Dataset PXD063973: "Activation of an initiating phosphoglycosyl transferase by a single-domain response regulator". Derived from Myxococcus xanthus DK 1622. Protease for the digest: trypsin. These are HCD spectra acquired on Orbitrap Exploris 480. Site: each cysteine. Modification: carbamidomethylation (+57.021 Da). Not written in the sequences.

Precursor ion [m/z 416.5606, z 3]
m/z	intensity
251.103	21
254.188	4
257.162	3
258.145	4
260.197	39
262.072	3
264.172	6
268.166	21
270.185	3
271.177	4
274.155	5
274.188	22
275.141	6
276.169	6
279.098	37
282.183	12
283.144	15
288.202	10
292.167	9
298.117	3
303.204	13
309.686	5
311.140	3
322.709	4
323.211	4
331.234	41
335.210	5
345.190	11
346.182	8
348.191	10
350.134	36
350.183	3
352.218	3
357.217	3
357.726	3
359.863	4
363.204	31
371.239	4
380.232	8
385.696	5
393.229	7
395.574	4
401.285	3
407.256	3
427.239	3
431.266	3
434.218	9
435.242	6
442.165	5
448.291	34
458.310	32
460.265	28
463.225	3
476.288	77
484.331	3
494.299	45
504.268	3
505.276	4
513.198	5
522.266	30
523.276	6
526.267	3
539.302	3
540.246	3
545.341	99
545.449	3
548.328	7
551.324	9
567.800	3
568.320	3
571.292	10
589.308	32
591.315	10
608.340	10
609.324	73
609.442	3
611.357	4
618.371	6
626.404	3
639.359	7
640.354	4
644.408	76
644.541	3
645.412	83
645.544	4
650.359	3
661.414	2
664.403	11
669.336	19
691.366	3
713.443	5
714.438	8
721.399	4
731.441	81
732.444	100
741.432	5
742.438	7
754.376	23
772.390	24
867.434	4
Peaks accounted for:
y2	260.197
a2	264.172
b2-H2O	274.155
b2-NH3	275.141
b2	292.167
y3	331.234
a3	335.210
b3-H2O	345.190
int(YAI)	348.191
int(DYA)	350.134
b3	363.204
int(YDY)	442.165
a4	448.291
b4	476.288
y4	494.299
int(YDYA)	513.198
y5-H2O	591.315
y5	609.324
b6	754.376
y6	772.390
Candidates, best first:
1) KYAIYDYALK, very high
Modifications: none; Formula: C61H90N12O16; Monoisotopic mass: 1246.6598 Da; Precursor mass error: +0.2 ppm; Share of listed intensity explained: 33%; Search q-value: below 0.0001; Taxon: Myxococcus xanthus; Order not shown by the fragments: K1-Y2, L9-K10
Likely co-fragmented peptide: VSVSGLIR [z=2] - y2 288.202, y3 401.285, y4 458.310, y5 545.341, y6 644.408, y7 731.441